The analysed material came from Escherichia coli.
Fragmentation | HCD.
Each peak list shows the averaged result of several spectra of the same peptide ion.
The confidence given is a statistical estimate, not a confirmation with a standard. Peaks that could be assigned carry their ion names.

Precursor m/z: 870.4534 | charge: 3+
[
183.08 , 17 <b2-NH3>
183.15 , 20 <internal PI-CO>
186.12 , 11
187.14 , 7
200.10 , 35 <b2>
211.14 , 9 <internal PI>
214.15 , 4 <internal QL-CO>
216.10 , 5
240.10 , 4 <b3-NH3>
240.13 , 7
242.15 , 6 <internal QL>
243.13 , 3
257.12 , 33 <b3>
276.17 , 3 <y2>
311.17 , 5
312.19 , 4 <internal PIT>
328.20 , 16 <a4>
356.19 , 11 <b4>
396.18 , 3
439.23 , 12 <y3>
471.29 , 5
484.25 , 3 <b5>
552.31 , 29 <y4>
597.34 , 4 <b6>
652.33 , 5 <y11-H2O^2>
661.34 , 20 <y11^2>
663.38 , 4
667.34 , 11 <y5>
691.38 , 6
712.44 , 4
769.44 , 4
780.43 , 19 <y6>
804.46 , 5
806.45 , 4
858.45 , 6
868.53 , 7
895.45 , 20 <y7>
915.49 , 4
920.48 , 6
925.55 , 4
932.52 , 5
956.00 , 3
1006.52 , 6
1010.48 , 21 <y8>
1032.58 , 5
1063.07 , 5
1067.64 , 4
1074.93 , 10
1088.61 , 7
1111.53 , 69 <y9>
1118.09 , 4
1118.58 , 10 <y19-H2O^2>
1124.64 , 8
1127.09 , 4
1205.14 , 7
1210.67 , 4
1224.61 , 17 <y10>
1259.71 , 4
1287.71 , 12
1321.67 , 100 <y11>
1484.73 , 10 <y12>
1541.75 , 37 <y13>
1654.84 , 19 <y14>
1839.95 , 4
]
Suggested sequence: AQGVQLTAK(+58.01)LGYPITDDLDIYTR
Certainty: secure
Modifications: carboxymethylation on K9
Formula: C116H185N29O39
Calculated mass: 2608.3384 Da
Share of listed intensity explained: 75%
Cleavages seen: 18 of 22
Protein: Outer membrane protein A (ompA, P0A910)
Protein positions: 95-117
Species: Escherichia coli